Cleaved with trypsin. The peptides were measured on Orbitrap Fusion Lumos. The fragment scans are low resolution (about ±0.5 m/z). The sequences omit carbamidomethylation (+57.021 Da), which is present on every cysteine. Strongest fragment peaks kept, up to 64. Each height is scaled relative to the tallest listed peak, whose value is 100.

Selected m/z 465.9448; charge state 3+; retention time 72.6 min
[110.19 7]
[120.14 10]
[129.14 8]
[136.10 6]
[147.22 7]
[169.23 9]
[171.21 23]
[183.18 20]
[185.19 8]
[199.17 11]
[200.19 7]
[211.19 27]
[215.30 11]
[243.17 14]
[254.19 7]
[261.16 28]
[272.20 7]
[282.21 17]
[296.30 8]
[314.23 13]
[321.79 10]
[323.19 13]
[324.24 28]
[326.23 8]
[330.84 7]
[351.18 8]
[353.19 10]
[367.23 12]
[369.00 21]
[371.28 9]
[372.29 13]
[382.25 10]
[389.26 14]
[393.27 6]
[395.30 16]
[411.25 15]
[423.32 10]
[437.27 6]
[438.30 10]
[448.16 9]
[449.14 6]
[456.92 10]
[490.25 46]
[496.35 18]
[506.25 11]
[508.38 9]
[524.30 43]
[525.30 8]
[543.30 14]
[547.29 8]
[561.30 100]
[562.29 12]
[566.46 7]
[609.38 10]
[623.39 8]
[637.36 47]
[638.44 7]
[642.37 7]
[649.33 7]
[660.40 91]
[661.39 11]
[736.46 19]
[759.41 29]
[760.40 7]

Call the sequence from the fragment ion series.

The precursor, m/z 465.9448 with charge state 3+, has neutral mass 1394.813 Da.

y series, C-terminal end first, starting from the mass of water plus a proton (19.018):
y1 147.22: +128.20 = K/Q
y? 261.16: +113.94 = perhaps N, or G + G
y? 389.26: +128.10 = K/Q
y? 490.25: +100.99 = T
y? 561.30: +71.05 = A
y? 660.40: +99.10 = V
y? 759.41: +99.01 = V
The whole peptide (MH+) lies 636.41 above the last y ion, matching a gap that this step does not resolve

b ladder, read from the N-terminal end, beginning with a proton (1.007):
b2 243.17: +242.16 = a gap, perhaps E + L/I, or K/Q + N
b3 314.23: +71.06 = A
b4 411.25: +97.02 = P
b5 524.30: +113.05 = L/I
b6 637.36: +113.06 = L/I
b7 736.46: +99.10 = V

What the steps support is <242.16>APLLVVAT(K/Q)<113.94>(K/Q); they leave the rest open. Mass does not tell L from I, so L stands for either.

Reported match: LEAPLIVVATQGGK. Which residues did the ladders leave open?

242.16: LE, 242.127 by calculation
113.94: GG, 114.043 by calculation
Total: 1394.813 Da calculated, 1394.813 Da from the precursor.

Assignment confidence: 0.99
Ion assignments: 129.14: y1-H2O | 147.22: y1 | 243.17: b2 | 261.16: y3 | 314.23: b3 | 330.84: y7++ | 369.00: b7++ | 371.28: y8-H2O++ or y4-H2O | 389.26: y4 | 393.27: b4-H2O | 411.25: b4 | 490.25: y5 | 496.35: a5 | 506.25: b5-H2O | 524.30: b5 | 525.30: b5 13C | 543.30: y6-H2O | 561.30: y6 | 562.29: y6 13C | 609.38: a6 | 637.36: b6 | 638.44: b6 13C | 660.40: y7 | 661.39: y7 13C | 736.46: b7 | 759.41: y8 | 760.40: y8 13C